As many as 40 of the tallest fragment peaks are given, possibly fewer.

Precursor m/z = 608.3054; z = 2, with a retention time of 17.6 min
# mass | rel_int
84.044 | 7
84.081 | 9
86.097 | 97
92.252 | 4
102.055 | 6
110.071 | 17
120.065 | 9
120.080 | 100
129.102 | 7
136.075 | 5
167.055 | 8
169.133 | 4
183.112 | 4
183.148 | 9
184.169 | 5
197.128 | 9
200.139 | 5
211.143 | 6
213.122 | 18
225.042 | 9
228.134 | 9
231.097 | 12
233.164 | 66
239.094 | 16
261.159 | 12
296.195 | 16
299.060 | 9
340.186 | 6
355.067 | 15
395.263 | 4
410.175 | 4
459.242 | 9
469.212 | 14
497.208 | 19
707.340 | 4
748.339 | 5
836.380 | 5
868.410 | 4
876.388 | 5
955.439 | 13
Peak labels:
84.044,E-H2O immonium
86.097,L/I immonium
102.055,y1-H2O
110.071,H immonium
120.065,y1
120.080,F immonium
183.148,internal PI-CO
211.143,internal PI
231.097,y2-H2O
233.164,a2
261.159,b2
340.186,internal PIE
410.175,internal TGNH
459.242,y4
868.410,y8
955.439,y9
Peptide candidates:
1. LFSTGNHPIET (0.45)

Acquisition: Enzyme used for proteolysis: trypsin. The spectra were recorded with HCD fragmentation.